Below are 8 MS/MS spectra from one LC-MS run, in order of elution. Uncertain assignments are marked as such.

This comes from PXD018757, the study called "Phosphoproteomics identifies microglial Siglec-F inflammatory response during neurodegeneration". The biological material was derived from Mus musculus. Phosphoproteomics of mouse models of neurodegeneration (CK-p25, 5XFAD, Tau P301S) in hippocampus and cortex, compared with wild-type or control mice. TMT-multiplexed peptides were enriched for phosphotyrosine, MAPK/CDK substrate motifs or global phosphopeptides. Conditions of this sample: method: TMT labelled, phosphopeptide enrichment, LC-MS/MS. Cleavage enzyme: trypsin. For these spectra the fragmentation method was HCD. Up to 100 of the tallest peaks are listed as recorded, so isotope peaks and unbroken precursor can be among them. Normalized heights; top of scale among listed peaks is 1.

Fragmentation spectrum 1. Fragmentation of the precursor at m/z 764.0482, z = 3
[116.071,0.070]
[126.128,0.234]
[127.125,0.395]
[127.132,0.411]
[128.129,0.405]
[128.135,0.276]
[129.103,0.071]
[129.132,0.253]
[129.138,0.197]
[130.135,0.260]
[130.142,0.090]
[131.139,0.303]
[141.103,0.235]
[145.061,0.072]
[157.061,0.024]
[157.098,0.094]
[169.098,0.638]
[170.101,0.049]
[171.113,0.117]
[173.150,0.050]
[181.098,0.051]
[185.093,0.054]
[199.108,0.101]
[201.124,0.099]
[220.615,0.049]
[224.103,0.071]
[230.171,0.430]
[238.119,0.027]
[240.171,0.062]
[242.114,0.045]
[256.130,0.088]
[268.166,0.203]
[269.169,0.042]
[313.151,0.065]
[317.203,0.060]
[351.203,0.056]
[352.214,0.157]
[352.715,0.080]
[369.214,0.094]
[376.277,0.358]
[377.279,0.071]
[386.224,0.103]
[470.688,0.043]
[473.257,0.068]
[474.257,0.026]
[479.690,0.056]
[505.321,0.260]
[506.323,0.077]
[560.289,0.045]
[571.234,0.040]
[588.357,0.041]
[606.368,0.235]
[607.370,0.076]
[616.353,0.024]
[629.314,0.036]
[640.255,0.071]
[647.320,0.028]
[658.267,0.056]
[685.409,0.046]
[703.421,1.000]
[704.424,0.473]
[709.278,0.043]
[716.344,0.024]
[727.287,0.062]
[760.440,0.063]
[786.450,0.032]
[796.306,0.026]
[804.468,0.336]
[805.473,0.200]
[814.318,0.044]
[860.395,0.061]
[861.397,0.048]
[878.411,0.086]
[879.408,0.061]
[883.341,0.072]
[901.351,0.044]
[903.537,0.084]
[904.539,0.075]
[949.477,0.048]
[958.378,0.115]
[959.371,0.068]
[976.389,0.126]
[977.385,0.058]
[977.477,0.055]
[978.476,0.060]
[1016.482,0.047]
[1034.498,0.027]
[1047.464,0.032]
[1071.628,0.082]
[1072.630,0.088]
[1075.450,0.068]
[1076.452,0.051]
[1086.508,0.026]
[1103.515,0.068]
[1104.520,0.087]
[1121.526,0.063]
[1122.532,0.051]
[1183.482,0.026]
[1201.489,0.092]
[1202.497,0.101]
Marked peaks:
- 126.128: tag reporter
- 127.125: tag reporter
- 127.132: tag reporter
- 128.129: tag reporter
- 128.135: tag reporter
- 129.103: internal-GV-CO
- 129.132: tag reporter
- 129.138: tag reporter
- 130.135: tag reporter
- 130.142: tag reporter
- 131.139: tag reporter
- 141.103: internal-PA-CO
- 145.061: internal-SG
- 157.098: internal-GV
- 169.098: internal-PA
- 170.101: internal-PA M+1
- 171.113: internal-AV
- 181.098: internal-TP-H2O
- 185.093: internal-SP
- 199.108: internal-TP
- 201.124: internal-VT
- 224.103: internal-GSP-H2O
- 230.171: tag ion
- 238.119: internal-SPA-H2O
- 242.114: internal-GSP
- 256.130: internal-SPA
- 268.166: internal-PAV
- 269.169: internal-PAV M+1
- 313.151: internal-GSPA
- 317.203: b1
- 352.214: y4^2
- 352.715: y4^2 M+1
- 369.214: internal-PAVT
- 376.277: y1
- 377.279: y1 M+1
- 386.224: b2-H3PO4
- 473.257: b3-H3PO4
- 474.257: b3-H3PO4 M+1
- 505.321: y2
- 506.323: y2 M+1
- 560.289: b4-H3PO4
- 571.234: b3
- 588.357: y3-H2O
- 606.368: y3
- 607.370: y3 M+1
- 640.255: b4-H2O
- 647.320: b5-H3PO4
- 658.267: b4
- 685.409: y4-H2O
- 703.421: y4
- 704.424: y4 M+1
- 727.287: b5-H2O
- 786.450: y5-H2O
- 804.468: y5
- 805.473: y5 M+1
- 814.318: b6-H2O
- 878.411: b8-H3PO4
- 879.408: b8-H3PO4 M+1
- 901.351: b7-H2O
- 903.537: y6
- 904.539: y6 M+1
- 958.378: b8-H2O
- 976.389: b8
- 977.385: b8 M+1
- 977.477: b9-H3PO4
- 978.476: b9-H3PO4 M+1
- 1034.498: b10-H3PO4
- 1047.464: a9
- 1071.628: y8
- 1072.630: y8 M+1
- 1075.450: b9
- 1076.452: b9 M+1
- 1121.526: b11-H3PO4
- 1122.532: b11-H3PO4 M+1
- 1201.489: b11-H2O
- 1202.497: b11-H2O M+1
ID: [TMT6plex]-SS[Phospho]SSSSSGVGSPAVTPTEK[TMT6plex] (confidence 0.95)
Chemical formula: C86[13C]8H159N22[15N]2O39P
Theoretical neutral mass: 2289.1143 Da
Intensity explained: 90%
Organism: Mus musculus
Observed mass: 2289.123 Da
Residues the ladder does not order: S2-S3, S5-G8, G10-S11, P12-A13

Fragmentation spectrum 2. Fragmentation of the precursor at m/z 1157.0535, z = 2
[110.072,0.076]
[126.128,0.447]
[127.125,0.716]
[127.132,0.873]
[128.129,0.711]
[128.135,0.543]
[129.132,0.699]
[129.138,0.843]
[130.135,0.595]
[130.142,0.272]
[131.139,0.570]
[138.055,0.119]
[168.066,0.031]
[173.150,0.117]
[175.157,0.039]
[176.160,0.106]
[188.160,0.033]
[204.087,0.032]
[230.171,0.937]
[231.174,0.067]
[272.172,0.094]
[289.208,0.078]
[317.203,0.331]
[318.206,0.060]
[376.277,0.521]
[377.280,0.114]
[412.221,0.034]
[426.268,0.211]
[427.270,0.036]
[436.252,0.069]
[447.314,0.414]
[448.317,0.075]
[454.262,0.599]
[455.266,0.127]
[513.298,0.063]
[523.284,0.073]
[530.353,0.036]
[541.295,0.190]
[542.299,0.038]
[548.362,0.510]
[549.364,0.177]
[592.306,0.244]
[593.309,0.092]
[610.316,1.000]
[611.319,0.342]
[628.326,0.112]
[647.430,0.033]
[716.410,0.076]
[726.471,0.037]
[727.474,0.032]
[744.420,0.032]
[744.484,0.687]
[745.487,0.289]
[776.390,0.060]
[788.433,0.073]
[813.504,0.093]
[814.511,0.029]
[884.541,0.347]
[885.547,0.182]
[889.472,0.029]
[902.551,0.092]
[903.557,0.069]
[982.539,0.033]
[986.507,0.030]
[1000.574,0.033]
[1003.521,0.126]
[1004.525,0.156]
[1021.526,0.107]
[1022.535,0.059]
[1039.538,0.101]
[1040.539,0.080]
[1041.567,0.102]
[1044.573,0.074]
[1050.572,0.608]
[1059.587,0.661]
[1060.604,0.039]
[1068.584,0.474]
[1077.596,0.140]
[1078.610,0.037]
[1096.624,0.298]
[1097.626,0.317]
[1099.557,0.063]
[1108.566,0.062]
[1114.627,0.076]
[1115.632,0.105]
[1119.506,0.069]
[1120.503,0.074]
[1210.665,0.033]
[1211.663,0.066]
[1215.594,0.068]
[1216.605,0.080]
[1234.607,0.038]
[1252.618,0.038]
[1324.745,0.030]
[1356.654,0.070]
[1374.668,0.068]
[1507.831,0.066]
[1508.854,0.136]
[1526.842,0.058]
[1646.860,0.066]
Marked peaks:
- 110.072: immonium H
- 126.128: tag reporter
- 127.125: tag reporter
- 127.132: tag reporter
- 128.129: tag reporter
- 128.135: tag reporter
- 129.132: tag reporter
- 129.138: tag reporter
- 130.135: tag reporter
- 130.142: tag reporter
- 131.139: tag reporter
- 230.171: tag ion
- 231.174: tag ion M+1
- 289.208: a1
- 317.203: b1
- 318.206: b1 M+1
- 376.277: y1
- 377.280: y1 M+1
- 412.221: internal-PSLN
- 426.268: a2
- 427.270: a2 M+1
- 436.252: b2-H2O
- 447.314: y2
- 448.317: y2 M+1
- 454.262: b2
- 455.266: b2 M+1
- 513.298: a3
- 523.284: b3-H2O
- 530.353: y3-H2O
- 541.295: b3
- 542.299: b3 M+1
- 548.362: y3
- 549.364: y3 M+1
- 610.316: b4-H3PO4
- 611.319: b4-H3PO4 M+1
- 647.430: y4
- 726.471: y5-H2O
- 727.474: y5-H2O M+1
- 744.484: y5
- 745.487: y5 M+1
- 813.504: y6-H3PO4
- 814.511: y6-H3PO4 M+1
- 884.541: y7-H3PO4
- 885.547: y7-H3PO4 M+1
- 1021.526: b8-H3PO4
- 1022.535: b8-H3PO4 M+1
- 1096.624: y9-H3PO4
- 1097.626: y9-H3PO4 M+1
- 1119.506: b8
- 1120.503: b8 M+1
- 1210.665: y10-H3PO4
- 1507.831: y13-H3PO4
ID: [TMT6plex]-SHSS[Phospho]PSLNPDAS[Phospho]PVTAK[TMT6plex] (confidence 0.85) or [TMT6plex]-SHSSPS[Phospho]LNPDAS[Phospho]PVTAK[TMT6plex] (confidence 0.15)
Chemical formula: C87[13C]8H157N23[15N]2O37P2
Theoretical neutral mass: 2312.0857 Da
Intensity explained: 75%
Organism: Mus musculus
Observed mass: 2312.092 Da
Residues the ladder does not order: S4-N8, P9-S12

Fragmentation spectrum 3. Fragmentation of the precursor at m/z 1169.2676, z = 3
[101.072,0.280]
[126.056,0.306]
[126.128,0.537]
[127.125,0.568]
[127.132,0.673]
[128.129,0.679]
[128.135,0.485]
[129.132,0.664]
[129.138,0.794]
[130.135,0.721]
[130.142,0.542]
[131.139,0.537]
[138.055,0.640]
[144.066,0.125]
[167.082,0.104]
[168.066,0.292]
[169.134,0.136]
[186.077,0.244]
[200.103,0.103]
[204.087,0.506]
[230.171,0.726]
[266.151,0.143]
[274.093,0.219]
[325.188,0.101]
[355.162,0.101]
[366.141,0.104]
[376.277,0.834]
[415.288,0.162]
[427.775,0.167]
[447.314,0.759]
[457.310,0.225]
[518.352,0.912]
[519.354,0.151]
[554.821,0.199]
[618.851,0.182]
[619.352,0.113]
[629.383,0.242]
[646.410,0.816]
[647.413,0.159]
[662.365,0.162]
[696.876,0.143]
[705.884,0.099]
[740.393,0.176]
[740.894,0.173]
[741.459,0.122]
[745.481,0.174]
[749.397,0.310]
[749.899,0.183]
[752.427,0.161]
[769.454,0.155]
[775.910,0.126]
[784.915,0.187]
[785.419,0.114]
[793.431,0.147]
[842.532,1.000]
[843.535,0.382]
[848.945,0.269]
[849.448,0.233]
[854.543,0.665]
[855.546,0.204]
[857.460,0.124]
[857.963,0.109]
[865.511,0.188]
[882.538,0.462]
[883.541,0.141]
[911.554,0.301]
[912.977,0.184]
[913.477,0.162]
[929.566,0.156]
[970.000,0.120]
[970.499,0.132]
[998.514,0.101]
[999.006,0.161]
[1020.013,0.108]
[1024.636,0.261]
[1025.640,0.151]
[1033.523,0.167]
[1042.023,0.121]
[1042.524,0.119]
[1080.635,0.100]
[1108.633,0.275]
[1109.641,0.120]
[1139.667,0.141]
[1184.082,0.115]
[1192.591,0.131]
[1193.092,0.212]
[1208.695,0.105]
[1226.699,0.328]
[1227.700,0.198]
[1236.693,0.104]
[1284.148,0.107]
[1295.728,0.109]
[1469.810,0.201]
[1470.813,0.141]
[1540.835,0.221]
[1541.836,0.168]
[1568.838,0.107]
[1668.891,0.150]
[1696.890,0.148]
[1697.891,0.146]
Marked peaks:
- 101.072: immonium Q
- 126.128: tag reporter
- 127.125: tag reporter
- 127.132: tag reporter
- 128.129: tag reporter
- 128.135: tag reporter
- 129.132: tag reporter
- 129.138: tag reporter
- 130.135: tag reporter
- 130.142: tag reporter
- 131.139: tag reporter
- 200.103: internal-AQ
- 230.171: tag ion
- 325.188: internal-PVQ
- 355.162: internal-PEQ
- 376.277: y1
- 447.314: y2
- 457.310: b2
- 518.352: y3
- 519.354: y3 M+1
- 554.821: b8^2
- 618.851: b9^2
- 619.352: b9^2 M+1
- 629.383: y4-NH3
- 646.410: y4
- 647.413: y4 M+1
- 662.365: b10^2
- 696.876: b11-H2O^2
- 705.884: b11^2
- 740.393: b12-H2O^2
- 740.894: b12-H2O^2 M+1
- 741.459: a5
- 745.481: y5
- 749.397: b12^2
- 749.899: b12^2 M+1
- 752.427: b5-NH3
- 769.454: b5
- 775.910: b13-H2O^2
- 784.915: b13^2
- 785.419: b13^2 M+1
- 842.532: y6
- 843.535: y6 M+1
- 848.945: b14^2
- 849.448: b14^2 M+1
- 854.543: a6
- 855.546: a6 M+1
- 865.511: b6-NH3
- 882.538: b6
- 883.541: b6 M+1
- 911.554: y7-H3PO4
- 912.977: b15^2
- 913.477: b15^2 M+1
- 970.000: b16^2
- 970.499: b16^2 M+1
- 998.514: b17^2
- 1024.636: y8-H3PO4
- 1025.640: y8-H3PO4 M+1
- 1042.023: b18^2
- 1042.524: b18^2 M+1
- 1080.635: a8
- 1108.633: b8
- 1109.641: b8 M+1
- 1139.667: y9-H3PO4
- 1184.082: b21-NH3^2
- 1192.591: b21^2
- 1193.092: b21^2 M+1
- 1208.695: a9
- 1226.699: y10-H3PO4
- 1227.700: y10-H3PO4 M+1
- 1236.693: b9
- 1469.810: y13-H3PO4
- 1470.813: y13-H3PO4 M+1
- 1540.835: a13
- 1541.836: a13 M+1
- 1568.838: b13
- 1668.891: a14
- 1696.890: b14
- 1697.891: b14 M+1
ID: [TMT6plex]-ARPSQLPEQSSSAQQNGSVSDIS[Phospho]PVQAAK[TMT6plex] (confidence 0.99)
Chemical formula: C138[13C]8H244N41[15N]2O54P
Theoretical neutral mass: 3504.7615 Da
Intensity explained: 84%
Organism: Mus musculus
Observed mass: 3504.781 Da
Residues the ladder does not order: A1-R2, P3-Q5, P7-E8, V19-D21, I22-S23

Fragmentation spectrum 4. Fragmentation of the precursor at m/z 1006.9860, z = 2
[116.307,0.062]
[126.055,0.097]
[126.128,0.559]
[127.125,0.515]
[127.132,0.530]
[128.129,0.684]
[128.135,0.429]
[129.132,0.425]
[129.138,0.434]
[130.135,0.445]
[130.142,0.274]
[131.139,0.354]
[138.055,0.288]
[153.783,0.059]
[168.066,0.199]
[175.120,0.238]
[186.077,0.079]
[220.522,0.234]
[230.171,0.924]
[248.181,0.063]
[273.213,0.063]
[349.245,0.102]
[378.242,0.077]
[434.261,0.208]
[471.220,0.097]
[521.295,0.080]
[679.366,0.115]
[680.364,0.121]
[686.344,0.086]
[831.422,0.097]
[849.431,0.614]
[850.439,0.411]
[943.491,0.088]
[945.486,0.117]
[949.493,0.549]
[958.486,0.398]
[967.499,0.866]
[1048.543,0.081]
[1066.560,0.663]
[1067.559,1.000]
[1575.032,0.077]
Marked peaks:
- 126.128: tag reporter
- 127.125: tag reporter
- 127.132: tag reporter
- 128.129: tag reporter
- 128.135: tag reporter
- 129.132: tag reporter
- 129.138: tag reporter
- 130.135: tag reporter
- 130.142: tag reporter
- 131.139: tag reporter
- 175.120: y1
- 230.171: tag ion
- 349.245: a1
- 434.261: b2
- 471.220: y4-NH3
- 521.295: b3
- 679.366: b5
- 686.344: y6
- 849.431: b7-H3PO4
- 850.439: b7-H3PO4 M+1
- 1048.543: y10-H2O
- 1066.560: y10
ID: [TMT6plex]-FGSTGST[Phospho]PPVSPTPSER (confidence 0.70) or [TMT6plex]-FGSTGS[Phospho]TPPVSPTPSER (confidence 0.15)
Organism: Mus musculus
Observed mass: 2011.957 Da

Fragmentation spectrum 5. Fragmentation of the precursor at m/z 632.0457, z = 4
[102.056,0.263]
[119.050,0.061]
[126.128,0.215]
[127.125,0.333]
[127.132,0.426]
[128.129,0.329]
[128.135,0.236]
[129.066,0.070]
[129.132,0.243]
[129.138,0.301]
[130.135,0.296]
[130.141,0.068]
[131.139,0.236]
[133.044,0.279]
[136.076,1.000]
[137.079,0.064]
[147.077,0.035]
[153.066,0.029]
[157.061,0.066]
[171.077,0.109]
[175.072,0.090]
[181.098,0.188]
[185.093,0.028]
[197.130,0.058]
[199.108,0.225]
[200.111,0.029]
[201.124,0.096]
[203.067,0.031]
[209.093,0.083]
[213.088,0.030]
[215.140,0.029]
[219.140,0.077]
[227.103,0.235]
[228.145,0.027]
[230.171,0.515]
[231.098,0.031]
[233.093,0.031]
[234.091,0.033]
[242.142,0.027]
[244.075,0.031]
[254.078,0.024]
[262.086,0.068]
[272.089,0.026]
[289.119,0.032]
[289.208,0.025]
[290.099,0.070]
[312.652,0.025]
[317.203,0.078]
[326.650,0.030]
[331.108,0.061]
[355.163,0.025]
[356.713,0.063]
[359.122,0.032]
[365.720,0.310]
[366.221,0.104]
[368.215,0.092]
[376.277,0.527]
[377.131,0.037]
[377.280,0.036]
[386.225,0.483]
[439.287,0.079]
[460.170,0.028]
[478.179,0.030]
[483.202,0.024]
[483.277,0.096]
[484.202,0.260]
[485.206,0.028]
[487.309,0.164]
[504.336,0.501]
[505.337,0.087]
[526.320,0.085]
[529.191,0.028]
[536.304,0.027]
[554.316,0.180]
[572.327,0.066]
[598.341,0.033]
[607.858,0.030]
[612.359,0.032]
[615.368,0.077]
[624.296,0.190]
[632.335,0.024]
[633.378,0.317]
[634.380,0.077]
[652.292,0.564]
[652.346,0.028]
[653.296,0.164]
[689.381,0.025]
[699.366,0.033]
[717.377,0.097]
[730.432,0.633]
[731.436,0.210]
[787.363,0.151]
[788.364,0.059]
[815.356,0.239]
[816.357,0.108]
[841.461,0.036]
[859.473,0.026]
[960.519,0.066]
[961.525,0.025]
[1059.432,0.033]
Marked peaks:
- 102.056: immonium E
- 126.128: tag reporter
- 127.125: tag reporter
- 127.132: tag reporter
- 128.129: tag reporter
- 128.135: tag reporter
- 129.132: tag reporter
- 129.138: tag reporter
- 130.135: tag reporter
- 130.141: tag reporter
- 131.139: tag reporter
- 133.044: immonium C(cam)
- 136.076: immonium Y
- 137.079: immonium Y M+1
- 147.077: internal-SS-CO
- 157.061: internal-SS-H2O
- 175.072: internal-SS
- 197.130: internal-IT-H2O
- 199.108: internal-EP-CO
- 200.111: internal-EP-CO M+1
- 203.067: internal-SD
- 209.093: internal-EP-H2O
- 213.088: internal-TE-H2O
- 215.140: internal-IT
- 227.103: internal-EP
- 230.171: tag ion
- 231.098: internal-TE
- 234.091: internal-C[Carbamidomethyl]T-CO
- 244.075: internal-C[Carbamidomethyl]T-H2O
- 262.086: internal-C[Carbamidomethyl]T
- 272.089: internal-SSD-H2O
- 289.208: a1
- 290.099: internal-SSD
- 317.203: b1
- 355.163: internal-PEQ
- 356.713: y4-H2O^2
- 365.720: y4^2
- 366.221: y4^2 M+1
- 376.277: y1
- 377.131: internal-SSSD
- 377.280: y1 M+1
- 386.225: b2-H3PO4
- 483.277: b3-H3PO4
- 484.202: b2
- 485.206: b2 M+1
- 487.309: y2-NH3
- 504.336: y2
- 505.337: y2 M+1
- 554.316: b4-H3PO4
- 615.368: y3-H2O
- 624.296: a4
- 652.292: b4
- 653.296: b4 M+1
- 717.377: b5-H3PO4
- 730.432: y4
- 731.436: y4 M+1
- 787.363: a5
- 788.364: a5 M+1
- 815.356: b5
- 816.357: b5 M+1
- 841.461: y5-H2O
- 859.473: y5
- 960.519: y6
- 961.525: y6 M+1
ID: [TMT6plex]-SS[Phospho]PAYC[Carbamidomethyl]TSSSDITEPEQK[TMT6plex] (confidence 0.98)
Chemical formula: C97[13C]8H168N23[15N]2O42PS
Theoretical neutral mass: 2524.1446 Da
Intensity explained: 85%
Organism: Mus musculus
Observed mass: 2524.154 Da
Residues the ladder does not order: P3-A4, C6-I12, P15-E16

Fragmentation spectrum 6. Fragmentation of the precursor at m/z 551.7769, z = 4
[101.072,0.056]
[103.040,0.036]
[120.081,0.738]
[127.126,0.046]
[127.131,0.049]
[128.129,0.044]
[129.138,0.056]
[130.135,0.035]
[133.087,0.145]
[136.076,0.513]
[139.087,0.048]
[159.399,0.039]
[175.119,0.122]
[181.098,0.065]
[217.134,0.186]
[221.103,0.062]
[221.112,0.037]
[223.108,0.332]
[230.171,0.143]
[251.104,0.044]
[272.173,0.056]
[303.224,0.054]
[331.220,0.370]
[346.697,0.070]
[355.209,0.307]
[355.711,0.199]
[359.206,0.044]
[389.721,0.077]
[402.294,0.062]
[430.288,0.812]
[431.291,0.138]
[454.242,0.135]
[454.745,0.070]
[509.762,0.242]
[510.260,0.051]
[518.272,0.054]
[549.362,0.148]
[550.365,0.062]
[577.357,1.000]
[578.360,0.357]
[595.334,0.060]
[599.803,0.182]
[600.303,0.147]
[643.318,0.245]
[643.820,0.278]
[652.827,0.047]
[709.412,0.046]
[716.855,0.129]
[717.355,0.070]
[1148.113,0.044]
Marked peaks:
- 101.072: immonium Q
- 120.081: immonium F
- 127.126: tag reporter
- 127.131: tag reporter
- 128.129: tag reporter
- 129.138: tag reporter
- 130.135: tag reporter
- 136.076: immonium Y
- 175.119: y1
- 223.108: internal-SY-CO
- 230.171: tag ion
- 251.104: internal-SY
- 272.173: y2
- 303.224: a1
- 331.220: b1
- 346.697: y6-NH3^2
- 355.209: y6^2
- 355.711: y6^2 M+1
- 359.206: y3
- 389.721: y7-H3PO4^2
- 402.294: a2
- 430.288: b2
- 431.291: b2 M+1
- 454.242: y8-H3PO4^2
- 454.745: y8-H3PO4^2 M+1
- 518.272: y9-H3PO4^2
- 549.362: a3
- 550.365: a3 M+1
- 577.357: b3
- 578.360: b3 M+1
- 595.334: y5-NH3
- 599.803: y10-H3PO4^2
- 600.303: y10-H3PO4^2 M+1
- 643.318: y11-H3PO4^2
- 643.820: y11-H3PO4^2 M+1
- 709.412: y6
- 716.855: y12-H3PO4^2
- 717.355: y12-H3PO4^2 M+1
ID: [TMT6plex]-TVFPFSYQES[Phospho]PPRSPR (confidence 0.99)
Chemical formula: C95[13C]4H148N24[15N]O30P
Theoretical neutral mass: 2203.0666 Da
Intensity explained: 88%
Organism: Mus musculus
Observed mass: 2203.078 Da
Residues the ladder does not order: P4-S10, P11-R13

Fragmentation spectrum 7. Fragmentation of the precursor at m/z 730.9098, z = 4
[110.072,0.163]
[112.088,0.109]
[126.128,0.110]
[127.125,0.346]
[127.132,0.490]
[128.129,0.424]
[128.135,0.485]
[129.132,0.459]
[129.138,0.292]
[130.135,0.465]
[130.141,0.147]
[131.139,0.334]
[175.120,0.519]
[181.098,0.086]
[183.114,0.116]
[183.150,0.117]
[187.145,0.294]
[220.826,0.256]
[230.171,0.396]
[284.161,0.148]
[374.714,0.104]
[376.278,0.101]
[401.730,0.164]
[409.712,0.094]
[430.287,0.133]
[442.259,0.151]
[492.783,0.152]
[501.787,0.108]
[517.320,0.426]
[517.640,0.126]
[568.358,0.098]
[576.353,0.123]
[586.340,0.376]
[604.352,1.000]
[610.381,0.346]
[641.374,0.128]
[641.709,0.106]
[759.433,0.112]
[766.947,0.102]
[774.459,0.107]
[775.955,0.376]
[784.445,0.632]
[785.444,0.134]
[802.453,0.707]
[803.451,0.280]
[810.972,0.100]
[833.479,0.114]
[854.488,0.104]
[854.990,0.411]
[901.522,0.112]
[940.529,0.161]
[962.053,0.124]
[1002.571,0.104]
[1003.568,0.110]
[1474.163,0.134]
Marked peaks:
- 112.088: immonium R-NH3
- 126.128: tag reporter
- 127.125: tag reporter
- 127.132: tag reporter
- 128.129: tag reporter
- 128.135: tag reporter
- 129.132: tag reporter
- 129.138: tag reporter
- 130.135: tag reporter
- 130.141: tag reporter
- 131.139: tag reporter
- 175.120: y1
- 230.171: tag ion
- 430.287: b2
- 517.320: b3
- 576.353: a4
- 586.340: b4-H2O
- 604.352: b4
- 610.381: y5-H3PO4
- 774.459: a6
- 784.445: b6-H2O
- 785.444: b6-H2O M+1
- 802.453: b6
- 803.451: b6 M+1
- 810.972: y13-H3PO4^2
- 854.488: y14-H3PO4^2
- 901.522: b7
- 1002.571: b8
- 1003.568: b8 M+1
ID: [TMT6plex]-SLSSPTVTLSAPLEGAK[TMT6plex]DS[Phospho]PIRR (confidence 0.90)
Chemical formula: C118[13C]8H217N32[15N]2O42P
Theoretical neutral mass: 2919.5836 Da
Intensity explained: 70%
Organism: Mus musculus
Observed mass: 2919.610 Da
Residues the ladder does not order: S1-L2, P5-T6, L9-R22

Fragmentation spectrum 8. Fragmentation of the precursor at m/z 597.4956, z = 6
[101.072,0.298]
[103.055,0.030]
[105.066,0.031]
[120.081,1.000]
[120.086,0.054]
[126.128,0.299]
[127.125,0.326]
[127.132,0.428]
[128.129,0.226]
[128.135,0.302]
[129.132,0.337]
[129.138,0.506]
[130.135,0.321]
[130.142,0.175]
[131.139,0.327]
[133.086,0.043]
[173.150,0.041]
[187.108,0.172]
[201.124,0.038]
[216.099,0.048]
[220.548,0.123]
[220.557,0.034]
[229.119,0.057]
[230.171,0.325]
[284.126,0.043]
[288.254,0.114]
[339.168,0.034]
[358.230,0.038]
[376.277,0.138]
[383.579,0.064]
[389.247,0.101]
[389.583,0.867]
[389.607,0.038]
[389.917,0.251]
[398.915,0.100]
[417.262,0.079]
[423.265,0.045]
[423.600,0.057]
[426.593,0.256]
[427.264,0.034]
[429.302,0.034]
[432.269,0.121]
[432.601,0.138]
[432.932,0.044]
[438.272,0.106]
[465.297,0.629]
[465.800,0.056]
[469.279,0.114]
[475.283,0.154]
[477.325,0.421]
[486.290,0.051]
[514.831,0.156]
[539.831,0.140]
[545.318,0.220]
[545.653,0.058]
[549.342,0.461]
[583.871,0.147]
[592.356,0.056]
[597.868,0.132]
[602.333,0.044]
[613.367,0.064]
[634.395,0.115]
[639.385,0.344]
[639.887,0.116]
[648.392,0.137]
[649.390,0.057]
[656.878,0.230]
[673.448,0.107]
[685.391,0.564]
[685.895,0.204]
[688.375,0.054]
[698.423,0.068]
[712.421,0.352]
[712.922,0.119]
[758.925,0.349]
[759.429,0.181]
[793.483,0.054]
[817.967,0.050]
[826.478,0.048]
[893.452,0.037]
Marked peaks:
- 101.072: immonium Q
- 120.081: immonium F
- 126.128: tag reporter
- 127.125: tag reporter
- 127.132: tag reporter
- 128.129: tag reporter
- 128.135: tag reporter
- 129.132: tag reporter
- 129.138: tag reporter
- 130.135: tag reporter
- 130.142: tag reporter
- 131.139: tag reporter
- 187.108: internal-VS
- 201.124: internal-ID-CO
- 216.099: internal-SQ
- 229.119: internal-ID
- 230.171: tag ion
- 376.277: y1
- 465.297: b5^2
- 465.800: b5^2 M+1
- 477.325: y2
- 514.831: b6^2
- 539.831: y5^2
- 549.342: b7-H3PO4^2
- 592.356: y3
- 602.333: internal-K[TMT6plex]ED
- 613.367: y6^2
- 648.392: b9-H3PO4^2
- 649.390: internal-GSFK[TMT6plex]
- 656.878: y7^2
- 685.391: y8^2
- 685.895: y8^2 M+1
- 688.375: b9-H2O^2
- 712.421: b10-H3PO4^2
- 712.922: b10-H3PO4^2 M+1
- 758.925: y9^2
- 759.429: y9^2 M+1
- 826.478: b12-H3PO4^2
ID: [TMT6plex]-K[TMT6plex]LGGDVS[Phospho]PTQIDVSQFGSFK[TMT6plex]EDTK[TMT6plex] (confidence 0.98)
Chemical formula: C145[13C]16H260N33[15N]4O51P
Theoretical neutral mass: 3578.9045 Da
Intensity explained: 67%
Organism: Mus musculus
Observed mass: 3578.930 Da
Residues the ladder does not order: K1-D5, S7-Q15, K20-E21